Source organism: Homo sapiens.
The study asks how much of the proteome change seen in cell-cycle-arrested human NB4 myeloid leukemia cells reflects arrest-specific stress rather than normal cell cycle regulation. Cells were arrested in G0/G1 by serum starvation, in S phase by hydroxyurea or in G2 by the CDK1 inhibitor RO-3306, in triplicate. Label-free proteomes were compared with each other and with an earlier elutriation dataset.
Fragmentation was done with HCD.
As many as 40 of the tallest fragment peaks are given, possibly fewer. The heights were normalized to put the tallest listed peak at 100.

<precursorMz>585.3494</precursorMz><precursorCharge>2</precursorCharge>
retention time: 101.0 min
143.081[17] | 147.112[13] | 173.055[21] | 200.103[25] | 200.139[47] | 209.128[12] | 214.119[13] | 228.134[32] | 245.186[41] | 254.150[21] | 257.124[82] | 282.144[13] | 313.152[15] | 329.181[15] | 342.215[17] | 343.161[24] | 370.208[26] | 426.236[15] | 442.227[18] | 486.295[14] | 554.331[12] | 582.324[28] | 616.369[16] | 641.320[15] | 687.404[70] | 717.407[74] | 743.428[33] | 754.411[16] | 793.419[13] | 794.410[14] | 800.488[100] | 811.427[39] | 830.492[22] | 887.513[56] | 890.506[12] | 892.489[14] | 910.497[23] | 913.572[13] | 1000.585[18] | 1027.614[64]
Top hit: [Carbamyl]-VGGILAQEIVK
Match probability: 99%
Formula: C52H92N14O16 | Intensity explained: 50% | Backbone bonds with an ion: 8 of 10 | Species: Homo sapiens
Annotation:
y1 +K	147.112
y5	616.369
y6 +A	687.404
y7 +L	800.488
y8 +I	913.572
y10 +GG	1027.614
b1 +[Carbamyl]-V	143.081
b2 +G	200.103
b3 +G	257.124
b4 +I	370.208
b6 +LA	554.331
b8 +QE	811.427
b8-H2O	793.419
b8-NH3	794.410
a4	342.215
internal GGI	228.134
internal LAQE	442.227